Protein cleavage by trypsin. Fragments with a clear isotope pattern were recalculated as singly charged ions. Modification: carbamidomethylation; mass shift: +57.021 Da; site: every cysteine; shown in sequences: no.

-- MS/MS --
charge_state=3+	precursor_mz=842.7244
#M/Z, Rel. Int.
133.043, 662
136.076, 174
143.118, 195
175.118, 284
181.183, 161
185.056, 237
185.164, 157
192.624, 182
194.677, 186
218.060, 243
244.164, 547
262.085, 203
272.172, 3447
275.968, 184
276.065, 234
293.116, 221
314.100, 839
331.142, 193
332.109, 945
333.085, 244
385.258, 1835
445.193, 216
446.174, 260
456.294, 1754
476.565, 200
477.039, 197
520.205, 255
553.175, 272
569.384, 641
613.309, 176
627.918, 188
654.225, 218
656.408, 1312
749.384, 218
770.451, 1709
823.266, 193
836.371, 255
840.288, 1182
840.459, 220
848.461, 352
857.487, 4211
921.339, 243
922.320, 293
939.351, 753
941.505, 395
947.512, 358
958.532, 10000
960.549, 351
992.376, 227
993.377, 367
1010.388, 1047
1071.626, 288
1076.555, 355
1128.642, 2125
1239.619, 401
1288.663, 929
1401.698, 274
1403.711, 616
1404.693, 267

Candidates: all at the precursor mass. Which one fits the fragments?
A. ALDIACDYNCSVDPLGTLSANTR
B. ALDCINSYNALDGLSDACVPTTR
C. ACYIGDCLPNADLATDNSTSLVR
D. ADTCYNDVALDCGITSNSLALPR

The answer is D, ADTCYNDVALDCGITSNSLALPR. Matched fragment ions of the b and y series: 1 for A, 2 for B, 2 for C and 16 for D.

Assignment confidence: firm, 99%
Explained peaks:
- imm. C(cam), 133.043
- imm. Y, 136.076
- y1, 175.118
- CG internal, 218.060
- TC internal, 262.085
- y2, 272.172
- DC internal, 276.065
- CGI internal, 331.142
- DCG internal, 333.085
- y3, 385.258
- LDCG internal, 446.174
- y4, 456.294
- CYND internal, 553.175
- y5, 569.384
- y6, 656.408
- y7, 770.451
- b7-NH3, 823.266
- b7, 840.288
- y8-NH3, 840.459
- y8, 857.487
- b8-H2O, 921.339
- b8-NH3, 922.320
- b8, 939.351
- y9-NH3, 941.505
- y9, 958.532
- b9-H2O, 992.376
- b9-NH3, 993.377
- b9, 1010.388
- y10, 1071.626
- y11, 1128.642
- y12, 1288.663
- y13, 1403.711